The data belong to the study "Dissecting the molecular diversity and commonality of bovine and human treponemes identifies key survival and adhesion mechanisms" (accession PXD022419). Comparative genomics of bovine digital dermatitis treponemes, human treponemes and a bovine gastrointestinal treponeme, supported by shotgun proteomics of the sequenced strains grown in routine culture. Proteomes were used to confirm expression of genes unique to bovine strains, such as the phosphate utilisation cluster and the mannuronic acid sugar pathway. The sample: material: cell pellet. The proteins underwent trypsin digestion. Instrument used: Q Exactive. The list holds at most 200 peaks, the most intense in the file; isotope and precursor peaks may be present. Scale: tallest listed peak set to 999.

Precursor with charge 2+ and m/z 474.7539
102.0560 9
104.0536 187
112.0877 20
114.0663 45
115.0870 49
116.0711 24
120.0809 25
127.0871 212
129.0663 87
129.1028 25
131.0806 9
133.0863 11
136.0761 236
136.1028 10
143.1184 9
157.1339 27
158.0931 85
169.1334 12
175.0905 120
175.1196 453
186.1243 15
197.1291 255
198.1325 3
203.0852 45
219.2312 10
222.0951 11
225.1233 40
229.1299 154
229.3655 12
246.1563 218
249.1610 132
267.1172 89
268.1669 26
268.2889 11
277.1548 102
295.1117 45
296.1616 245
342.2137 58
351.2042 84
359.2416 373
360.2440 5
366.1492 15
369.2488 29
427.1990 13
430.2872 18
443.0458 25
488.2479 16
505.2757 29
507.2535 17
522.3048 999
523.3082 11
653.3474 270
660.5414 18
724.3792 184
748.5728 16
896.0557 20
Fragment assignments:
104.0536  M immonium
112.0877  R-NH3 immonium
136.0761  Y immonium
158.0931  y1-NH3
175.0905  int. AM-CO
175.1196  y1
197.1291  a2
198.1325  a2 13C
203.0852  int. AM
225.1233  b2
229.1299  y2-NH3
246.1563  y2
249.1610  int. YL-CO
267.1172  int. MY-CO
268.1669  a3
277.1548  int. YL
295.1117  int. MY
296.1616  b3
342.2137  y3-NH3
359.2416  y3
360.2440  y3 13C
366.1492  int. AMY
427.1990  b4
505.2757  y4-NH3
522.3048  y4
523.3082  y4 13C
653.3474  y5
724.3792  y6
ID: (pyro)-QIAMYLAR
Chance of being right: 0.99
PTMs: cyclisation to pyroglutamate on the N-terminus
Mass error: +3.6 ppm
Share of listed intensity explained: 84%
Bond coverage: 6 of 7
Protein match: Chromosomal replication initiator protein DnaA (dnaA, A0A0B7GSL8)
Residues the ladder does not order: Q1-I2